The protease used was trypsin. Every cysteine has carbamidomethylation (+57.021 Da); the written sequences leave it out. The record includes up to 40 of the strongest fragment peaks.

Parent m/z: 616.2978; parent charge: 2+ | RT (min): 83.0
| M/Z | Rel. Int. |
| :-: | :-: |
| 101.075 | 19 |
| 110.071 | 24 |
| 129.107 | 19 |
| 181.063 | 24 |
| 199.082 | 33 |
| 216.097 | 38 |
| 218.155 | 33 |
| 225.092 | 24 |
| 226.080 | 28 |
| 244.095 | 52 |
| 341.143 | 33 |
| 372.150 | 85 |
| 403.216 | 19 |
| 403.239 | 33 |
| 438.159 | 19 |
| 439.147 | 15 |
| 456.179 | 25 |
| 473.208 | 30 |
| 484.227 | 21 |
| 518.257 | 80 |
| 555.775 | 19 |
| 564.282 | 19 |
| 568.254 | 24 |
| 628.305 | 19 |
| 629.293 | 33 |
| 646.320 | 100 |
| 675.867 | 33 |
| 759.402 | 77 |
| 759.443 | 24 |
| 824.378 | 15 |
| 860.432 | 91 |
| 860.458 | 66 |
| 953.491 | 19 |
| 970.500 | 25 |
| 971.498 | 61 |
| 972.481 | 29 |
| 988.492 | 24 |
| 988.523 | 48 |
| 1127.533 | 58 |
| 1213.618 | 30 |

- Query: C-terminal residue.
  Lysine, symbol K.

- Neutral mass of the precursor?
  Multiplying (m/z − 1.00728) by 2 gives a neutral mass of 1230.581 Da.

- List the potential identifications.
  NEQTLQDANAK [0.99]

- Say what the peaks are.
  218.155 y2
403.239 y4
518.257 y5
646.320 y6
759.402 y7
860.458 y8
988.492 y9
244.095 b2
372.150 b3
473.208 b4
129.107 y1-H2O
628.305 y6-H2O
629.293 y6-NH3
970.500 y9-H2O
971.498 y9-NH3
226.080 b2-H2O
456.179 b4-NH3
568.254 b5-H2O
216.097 a2

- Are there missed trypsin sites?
  It has none.

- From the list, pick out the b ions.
  b2, b3 and b4.